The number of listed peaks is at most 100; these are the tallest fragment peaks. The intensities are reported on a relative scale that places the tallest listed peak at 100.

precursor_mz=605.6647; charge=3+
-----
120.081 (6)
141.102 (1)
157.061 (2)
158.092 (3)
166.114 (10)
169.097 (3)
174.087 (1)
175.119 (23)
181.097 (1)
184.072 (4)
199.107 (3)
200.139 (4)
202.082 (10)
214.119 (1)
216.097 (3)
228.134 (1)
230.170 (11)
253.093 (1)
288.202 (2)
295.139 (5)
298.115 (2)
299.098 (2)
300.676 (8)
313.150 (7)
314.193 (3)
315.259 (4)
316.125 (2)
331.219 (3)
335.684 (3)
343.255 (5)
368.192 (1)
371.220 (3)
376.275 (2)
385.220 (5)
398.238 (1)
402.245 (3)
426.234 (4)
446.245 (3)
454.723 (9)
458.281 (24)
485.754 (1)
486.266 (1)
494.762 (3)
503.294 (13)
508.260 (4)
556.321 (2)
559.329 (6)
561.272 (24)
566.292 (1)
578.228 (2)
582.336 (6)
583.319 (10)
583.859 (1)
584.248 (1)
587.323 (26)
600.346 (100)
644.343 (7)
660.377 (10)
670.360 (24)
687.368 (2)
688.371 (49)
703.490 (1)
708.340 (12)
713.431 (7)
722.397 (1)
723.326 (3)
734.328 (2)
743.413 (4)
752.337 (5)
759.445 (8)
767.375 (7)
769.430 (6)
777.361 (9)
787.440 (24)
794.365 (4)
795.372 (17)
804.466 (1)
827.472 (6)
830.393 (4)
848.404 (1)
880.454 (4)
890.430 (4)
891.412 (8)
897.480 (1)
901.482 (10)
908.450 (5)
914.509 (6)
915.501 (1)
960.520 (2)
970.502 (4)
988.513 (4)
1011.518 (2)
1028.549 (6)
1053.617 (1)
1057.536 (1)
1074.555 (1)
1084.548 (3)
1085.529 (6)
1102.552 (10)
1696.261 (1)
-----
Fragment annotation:
m/z 175.119: y1
m/z 288.202: y2
m/z 402.245: y3
m/z 503.294: y4
m/z 600.346: y5
m/z 300.676: y5^2
m/z 713.431: y6
m/z 827.472: y7
m/z 914.509: y8
m/z 1028.549: y9
m/z 343.255: b1
m/z 458.281: b2
m/z 587.323: b3
m/z 688.371: b4
m/z 787.440: b5
m/z 901.482: b6
m/z 988.513: b7
m/z 1102.552: b8
m/z 158.092: y1-NH3
m/z 385.220: y3-NH3
m/z 486.266: y4-NH3
m/z 582.336: y5-H2O
m/z 583.319: y5-NH3
m/z 897.480: y8-NH3
m/z 1011.518: y9-NH3
m/z 670.360: b4-H2O
m/z 769.430: b5-H2O
m/z 970.502: b7-H2O
m/z 1084.548: b8-H2O
m/z 1085.529: b8-NH3
m/z 315.259: a1
m/z 559.329: a3
m/z 660.377: a4
m/z 759.445: a5
m/z 960.520: a7
m/z 174.087: internal-NS-CO
m/z 181.097: internal-PT-H2O
m/z 184.072: internal-NS-H2O
m/z 199.107: internal-PT
m/z 200.139: internal-NI-CO
m/z 202.082: internal-NS
m/z 214.119: internal-VN
m/z 216.097: internal-TN
m/z 228.134: internal-NI
m/z 295.139: internal-PTN-H2O
m/z 298.115: internal-NSN-H2O
m/z 313.150: internal-PTN
m/z 316.125: internal-NSN
m/z 426.234: internal-NIPT
m/z 230.170: cleaved tag
Possible peptides: {"[+229.1629]-IDETVNSNIPTNLR": "99%"}
Chemical formula: C74[13C]4H132N21[15N]O27 | Monoisotopic mass: 1813.9737 Da | Share of listed intensity explained: 71% | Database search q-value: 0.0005 | Taxon: Homo sapiens | Precursor neutral mass: 1813.972 Da | Specificity: one end was not made by the enzyme | Order not fixed by the main ion series: none

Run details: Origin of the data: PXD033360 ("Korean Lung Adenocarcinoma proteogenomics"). Derived from Homo sapiens. Sample conditions: material: lung tissue; clinical group: never-smoker lung adenocarcinoma without EGFR or ALK alteration; extract: tryptic peptides, high-pH reversed-phase fraction, global proteome; fraction: 8. The enzyme used for digestion was trypsin. Measured on Q Exactive (HCD).